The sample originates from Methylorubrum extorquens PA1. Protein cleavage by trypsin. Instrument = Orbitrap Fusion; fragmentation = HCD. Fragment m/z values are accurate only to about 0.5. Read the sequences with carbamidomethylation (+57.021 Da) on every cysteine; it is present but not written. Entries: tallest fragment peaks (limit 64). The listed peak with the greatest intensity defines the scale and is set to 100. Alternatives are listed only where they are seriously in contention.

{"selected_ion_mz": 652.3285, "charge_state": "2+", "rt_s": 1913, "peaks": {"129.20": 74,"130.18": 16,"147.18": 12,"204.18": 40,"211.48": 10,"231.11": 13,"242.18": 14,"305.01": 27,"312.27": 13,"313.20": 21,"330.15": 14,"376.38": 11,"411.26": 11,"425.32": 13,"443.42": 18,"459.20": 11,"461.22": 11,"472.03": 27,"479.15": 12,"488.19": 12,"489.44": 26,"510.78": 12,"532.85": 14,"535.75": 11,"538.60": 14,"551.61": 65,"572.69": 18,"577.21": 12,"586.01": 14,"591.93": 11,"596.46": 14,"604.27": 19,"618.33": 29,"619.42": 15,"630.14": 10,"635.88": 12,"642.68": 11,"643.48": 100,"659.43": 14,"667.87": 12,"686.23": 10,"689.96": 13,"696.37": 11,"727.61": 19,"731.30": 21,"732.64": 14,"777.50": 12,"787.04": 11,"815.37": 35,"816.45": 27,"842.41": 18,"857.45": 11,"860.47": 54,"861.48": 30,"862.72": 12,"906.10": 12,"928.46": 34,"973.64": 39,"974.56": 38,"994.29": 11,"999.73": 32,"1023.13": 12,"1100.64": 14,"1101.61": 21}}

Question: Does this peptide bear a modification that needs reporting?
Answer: No, there is none to report.

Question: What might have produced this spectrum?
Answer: AREDLDDLATGK (prob. 0.99)

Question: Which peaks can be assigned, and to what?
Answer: 147.18 is y1, 204.18 is y2, 305.01 is y3, 376.38 is y4, 489.44 is y5, 604.27 is y6, 472.03 is b4, 815.37 is b7, 928.46 is b8, 999.73 is b9, 1100.64 is b10, 129.20 is y1-H2O, 643.48 is prec-H2O++

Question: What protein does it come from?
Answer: Pyruvate dehydrogenase [ubiquinone] (poxB, B7KV35), residues 345 to 356.

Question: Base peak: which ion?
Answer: m/z 643.48, ion prec-H2O++, the whole peptide after loss of water.